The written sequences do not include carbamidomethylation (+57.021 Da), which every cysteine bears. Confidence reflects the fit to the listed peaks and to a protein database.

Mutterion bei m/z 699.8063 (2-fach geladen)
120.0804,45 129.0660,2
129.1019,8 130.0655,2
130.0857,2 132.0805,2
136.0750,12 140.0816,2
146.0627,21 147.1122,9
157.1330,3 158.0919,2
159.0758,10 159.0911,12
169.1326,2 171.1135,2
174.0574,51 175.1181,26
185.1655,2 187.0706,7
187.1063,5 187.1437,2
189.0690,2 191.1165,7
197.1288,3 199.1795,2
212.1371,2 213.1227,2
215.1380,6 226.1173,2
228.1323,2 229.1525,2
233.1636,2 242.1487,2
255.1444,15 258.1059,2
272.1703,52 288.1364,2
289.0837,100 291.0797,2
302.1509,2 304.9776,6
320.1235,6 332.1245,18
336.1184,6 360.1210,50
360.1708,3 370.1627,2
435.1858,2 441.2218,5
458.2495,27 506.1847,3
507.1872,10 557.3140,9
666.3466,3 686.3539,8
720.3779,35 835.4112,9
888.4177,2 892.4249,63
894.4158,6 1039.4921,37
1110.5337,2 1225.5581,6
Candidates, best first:
- (+42.01)-MDAFGDYVWPR: firm, 99%
Modified residues: acetylation on the N-terminus; Theoretical neutral mass: 1397.6074 Da; Mass error: -6.7 ppm; Intensity explained: 85%; Cleavages seen: 10 of 10; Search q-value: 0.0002; Protein's organism: Mus musculus; Stretches of unproven order: none
Fragment matches:
- 120.0804: Imm-F
- 136.0750: Imm-Y
- 146.0627: a1
- 158.0919: y1-17
- 159.0758: internal DA-28
- 159.0911: Imm-W
- 174.0574: b1
- 175.1181: y1
- 187.0706: internal DA
- 255.1444: y2-17
- 272.1703: y2
- 289.0837: b2
- 320.1235: internal FGD
- 332.1245: a3
- 336.1184: internal GDY
- 360.1210: b3
- 435.1858: internal GDYV
- 441.2218: y3-17
- 458.2495: y3
- 507.1872: b4
- 557.3140: y4
- 720.3779: y5
- 835.4112: y6
- 892.4249: y7
- 1039.4921: y8
- 1110.5337: y9
- 1225.5581: y10

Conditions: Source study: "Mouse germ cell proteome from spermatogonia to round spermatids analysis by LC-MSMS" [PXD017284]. The sample was prepared from Mus musculus. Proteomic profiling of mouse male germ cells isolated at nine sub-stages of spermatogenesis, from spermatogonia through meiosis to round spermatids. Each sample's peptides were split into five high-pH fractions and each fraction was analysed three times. Sample conditions: material: male germ cells; fraction: fraction 3. Digested with trypsin. MS/MS on Q Exactive HF, fragmentation by HCD.